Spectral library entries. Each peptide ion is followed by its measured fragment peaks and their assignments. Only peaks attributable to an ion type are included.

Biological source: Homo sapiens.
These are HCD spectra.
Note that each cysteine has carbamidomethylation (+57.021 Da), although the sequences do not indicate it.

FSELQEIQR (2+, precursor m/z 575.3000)
120.081 | 1000 [F immonium]
175.119 | 274 [y1]
207.113 | 394 [a2]
217.098 | 316 [b2-H2O]
235.108 | 253 [b2]
242.150 | 86 [int(LQ)]
303.177 | 241 [y2]
328.179 | 66 [y5-H2O++]
330.169 | 202 [int(SEL)]
346.139 | 355 [b3-H2O]
364.151 | 198 [b3]
416.262 | 248 [y3]
545.302 | 628 [y4]
656.339 | 68 [y5-NH3]
673.363 | 891 [y5]
786.445 | 662 [y6]
915.492 | 611 [y7]
985.497 | 67 [y8-NH3]
1002.523 | 556 [y8]
ID confidence: 99%